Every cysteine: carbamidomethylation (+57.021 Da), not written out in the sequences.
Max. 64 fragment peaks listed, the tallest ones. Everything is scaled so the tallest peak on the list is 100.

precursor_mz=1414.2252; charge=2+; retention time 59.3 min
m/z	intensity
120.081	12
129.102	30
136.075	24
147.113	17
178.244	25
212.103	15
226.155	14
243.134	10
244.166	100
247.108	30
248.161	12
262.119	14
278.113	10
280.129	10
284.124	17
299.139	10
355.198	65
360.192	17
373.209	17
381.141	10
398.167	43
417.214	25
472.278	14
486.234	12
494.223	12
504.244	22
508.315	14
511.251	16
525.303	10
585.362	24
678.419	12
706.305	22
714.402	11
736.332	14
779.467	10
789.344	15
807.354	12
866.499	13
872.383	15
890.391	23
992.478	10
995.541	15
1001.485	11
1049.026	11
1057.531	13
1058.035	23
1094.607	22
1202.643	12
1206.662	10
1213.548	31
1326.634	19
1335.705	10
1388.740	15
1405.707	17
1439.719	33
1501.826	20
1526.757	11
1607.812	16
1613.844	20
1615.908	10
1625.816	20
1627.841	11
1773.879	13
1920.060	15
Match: [+26.0157]-YGLGSSDTTPAHIISVFNNLELVEPK
Certainty: good, 90%
Intensity explained: 67%
Bond coverage: 18 of 25
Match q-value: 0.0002
Protein match: Pyruvate:ferredoxin (Flavodoxin) oxidoreductase (nifJ, A0A2D3L4L9)
Organism: Prevotella intermedia
Peaks accounted for:
120.081	12	imm. F
129.102	30	y1-H2O
136.075	24	imm. Y
147.113	17	y1
178.244	25	none
212.103	15	none
226.155	14	y2-H2O
243.134	10	int. LE
244.166	100	y2
247.108	30	b2
248.161	12	none
262.119	14	int. FN
278.113	10	none
280.129	10	none
284.124	17	none
299.139	10	none
355.198	65	y3-H2O
360.192	17	b3
373.209	17	y3
381.141	10	none
398.167	43	none
417.214	25	b4
472.278	14	y4
486.234	12	b5-H2O
494.223	12	none
504.244	22	b5
508.315	14	none
511.251	16	none
525.303	10	none
585.362	24	y5
678.419	12	none
706.305	22	b7
714.402	11	y6
736.332	14	none
779.467	10	none
789.344	15	b8-H2O
807.354	12	b8
866.499	13	none
872.383	15	none
890.391	23	b9-H2O
992.478	10	b19-NH3(2+)
995.541	15	none
1001.485	11	none
1049.026	11	b20-NH3(2+)
1057.531	13	b20(2+)
1058.035	23	b20(2+)+i
1094.607	22	none
1202.643	12	y10
1206.662	10	none
1213.548	31	b12
1326.634	19	b13
1335.705	10	none
1388.740	15	y12
1405.707	17	p-NH3(2+)
1439.719	33	b14
1501.826	20	y13
1526.757	11	b15
1607.812	16	b16-H2O
1613.844	20	none
1615.908	10	none
1625.816	20	b16
1627.841	11	none
1773.879	13	none
1920.060	15	y17

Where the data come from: Source species: Prevotella intermedia ATCC 25611 = DSM 20706. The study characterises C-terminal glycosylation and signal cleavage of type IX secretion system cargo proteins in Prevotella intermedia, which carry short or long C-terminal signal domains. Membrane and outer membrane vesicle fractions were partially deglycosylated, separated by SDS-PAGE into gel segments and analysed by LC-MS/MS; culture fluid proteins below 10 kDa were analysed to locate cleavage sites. Enzyme: trypsin. Instrument = Orbitrap Fusion Lumos.